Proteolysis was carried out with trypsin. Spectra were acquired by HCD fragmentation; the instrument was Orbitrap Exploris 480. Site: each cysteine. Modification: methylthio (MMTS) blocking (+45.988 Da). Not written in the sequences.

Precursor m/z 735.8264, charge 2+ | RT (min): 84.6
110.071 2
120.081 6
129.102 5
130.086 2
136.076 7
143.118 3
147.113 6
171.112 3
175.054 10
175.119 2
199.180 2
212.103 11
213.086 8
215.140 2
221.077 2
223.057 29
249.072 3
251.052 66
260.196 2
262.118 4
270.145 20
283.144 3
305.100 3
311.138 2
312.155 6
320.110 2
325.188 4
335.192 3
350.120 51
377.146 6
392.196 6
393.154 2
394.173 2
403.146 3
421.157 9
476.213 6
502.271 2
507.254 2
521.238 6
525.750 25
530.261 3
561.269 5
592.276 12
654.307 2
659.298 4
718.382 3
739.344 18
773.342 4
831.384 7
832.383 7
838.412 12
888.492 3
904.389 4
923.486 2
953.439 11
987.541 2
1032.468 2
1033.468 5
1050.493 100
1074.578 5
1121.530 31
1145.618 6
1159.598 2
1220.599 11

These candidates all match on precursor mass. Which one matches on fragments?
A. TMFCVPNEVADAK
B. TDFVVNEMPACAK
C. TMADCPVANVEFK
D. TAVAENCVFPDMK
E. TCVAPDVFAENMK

TCVAPDVFAENMK, listed as E. Count the b and y ions that match: 1 for A, 2 for B, 1 for C, 1 for D and 15 for E.

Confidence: secure
Annotated peaks:
* 147.113 = y1
* 392.196 = y3
* 521.238 = y4
* 592.276 = y5
* 739.344 = y6
* 838.412 = y7
* 953.439 = y8
* 1050.493 = y9
* 525.750 = y9 2+
* 1121.530 = y10
* 561.269 = y10 2+
* 1220.599 = y11
* 251.052 = b2
* 350.120 = b3
* 421.157 = b4
* 129.102 = y1-H2O
* 130.086 = y1-NH3
* 1033.468 = y9-NH3
* 403.146 = b4-H2O
* 223.057 = a2
* 143.118 = internal-VA-CO
* 171.112 = internal-VA
* 213.086 = internal-PD
* 221.077 = internal-CV-CO
* 249.072 = internal-CV
* 312.155 = internal-PDV
* 320.110 = internal-CVA
* 530.261 = internal-PDVFA
* 120.081 = Imm-F